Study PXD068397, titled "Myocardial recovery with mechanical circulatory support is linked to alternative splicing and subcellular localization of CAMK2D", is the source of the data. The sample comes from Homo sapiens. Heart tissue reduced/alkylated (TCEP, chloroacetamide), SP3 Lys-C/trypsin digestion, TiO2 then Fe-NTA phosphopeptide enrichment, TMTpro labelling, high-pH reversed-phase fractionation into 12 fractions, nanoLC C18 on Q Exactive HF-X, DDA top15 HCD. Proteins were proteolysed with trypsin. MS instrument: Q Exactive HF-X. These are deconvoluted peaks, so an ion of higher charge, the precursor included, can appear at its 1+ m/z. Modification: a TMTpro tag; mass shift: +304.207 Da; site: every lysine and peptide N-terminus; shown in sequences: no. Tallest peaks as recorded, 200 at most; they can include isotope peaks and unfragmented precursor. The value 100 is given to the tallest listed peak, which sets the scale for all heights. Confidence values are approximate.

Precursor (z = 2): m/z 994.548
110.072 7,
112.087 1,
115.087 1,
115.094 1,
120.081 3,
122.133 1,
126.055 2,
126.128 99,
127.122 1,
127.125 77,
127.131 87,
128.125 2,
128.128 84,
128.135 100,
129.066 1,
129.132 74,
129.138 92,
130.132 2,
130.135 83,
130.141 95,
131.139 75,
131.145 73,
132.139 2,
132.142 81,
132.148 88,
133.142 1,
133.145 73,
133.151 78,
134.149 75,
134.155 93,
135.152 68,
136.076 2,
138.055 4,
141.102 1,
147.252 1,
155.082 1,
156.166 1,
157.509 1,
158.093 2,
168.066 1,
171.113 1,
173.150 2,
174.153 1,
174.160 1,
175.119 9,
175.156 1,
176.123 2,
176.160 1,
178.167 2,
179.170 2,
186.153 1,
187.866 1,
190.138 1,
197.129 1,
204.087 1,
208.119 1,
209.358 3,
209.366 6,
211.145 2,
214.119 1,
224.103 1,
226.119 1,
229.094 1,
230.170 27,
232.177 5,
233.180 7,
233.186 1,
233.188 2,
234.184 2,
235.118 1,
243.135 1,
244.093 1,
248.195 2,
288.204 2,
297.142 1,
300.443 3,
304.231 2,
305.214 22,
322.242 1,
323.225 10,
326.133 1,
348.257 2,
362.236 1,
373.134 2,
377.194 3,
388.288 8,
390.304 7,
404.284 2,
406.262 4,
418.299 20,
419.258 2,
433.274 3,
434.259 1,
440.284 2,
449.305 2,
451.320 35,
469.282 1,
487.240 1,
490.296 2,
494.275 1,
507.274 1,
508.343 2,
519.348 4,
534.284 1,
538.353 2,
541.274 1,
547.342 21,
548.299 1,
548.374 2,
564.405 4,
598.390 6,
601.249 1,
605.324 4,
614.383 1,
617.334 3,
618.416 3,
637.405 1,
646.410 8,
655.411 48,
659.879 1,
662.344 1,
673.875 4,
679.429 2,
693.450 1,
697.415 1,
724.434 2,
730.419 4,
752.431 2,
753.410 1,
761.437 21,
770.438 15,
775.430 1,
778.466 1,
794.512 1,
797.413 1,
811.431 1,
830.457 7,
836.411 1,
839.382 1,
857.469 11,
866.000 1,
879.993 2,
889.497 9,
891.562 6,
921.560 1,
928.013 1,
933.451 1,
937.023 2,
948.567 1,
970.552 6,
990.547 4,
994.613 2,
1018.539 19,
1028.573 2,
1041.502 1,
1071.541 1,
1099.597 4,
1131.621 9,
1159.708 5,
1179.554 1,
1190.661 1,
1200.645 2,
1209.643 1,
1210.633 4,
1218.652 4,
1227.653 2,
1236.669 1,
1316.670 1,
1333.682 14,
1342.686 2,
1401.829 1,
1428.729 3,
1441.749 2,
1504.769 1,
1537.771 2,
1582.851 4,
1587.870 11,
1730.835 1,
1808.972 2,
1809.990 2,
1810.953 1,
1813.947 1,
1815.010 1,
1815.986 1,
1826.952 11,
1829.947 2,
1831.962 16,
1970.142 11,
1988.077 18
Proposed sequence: LEVDQELSN(deam)GFK (almost certain, 99%)
PTMs: deamidation on N9
Bonds covered: 11 of 11
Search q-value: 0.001
Protein's organism: Homo sapiens
Neutral mass: 1987.081 Da
Labelled peaks: 120.081 (F immonium), 126.128 (reporter), 127.122 (reporter), 127.125 (reporter), 127.131 (reporter), 128.125 (reporter), 128.128 (reporter), 128.135 (reporter), 129.132 (reporter), 129.138 (reporter), 130.132 (reporter), 130.135 (reporter), 130.141 (reporter), 131.139 (reporter), 131.145 (reporter), 132.139 (reporter), 132.142 (reporter), 132.148 (reporter), 133.142 (reporter), 133.145 (reporter), 133.151 (reporter), 134.149 (reporter), 134.155 (reporter), 135.152 (reporter), 243.135 (internal-EL), 244.093 (internal-DQ), 305.214 (whole tag), 373.134 (internal-DQE), 390.304 (a1), 418.299 (b1), 451.320 (y1), 519.348 (a2), 547.342 (b2), 598.390 (y2), 605.324 (y8-H2O^2+), 618.416 (a3), 646.410 (b3), 655.411 (y3), 752.431 (y4-H2O), 753.410 (y4-NH3), 761.437 (b4), 770.438 (y4), 857.469 (y5), 889.497 (b5), 970.552 (y6), 990.547 (a6), 1018.539 (b6), 1099.597 (y7), 1131.621 (b7), 1190.661 (a8), 1200.645 (b8-H2O), 1209.643 (y8-H2O), 1210.633 (y8-NH3), 1218.652 (b8), 1227.653 (y8), 1333.682 (b9), 1342.686 (y9), 1441.749 (y10), 1537.771 (b11), 1988.077 (precursor)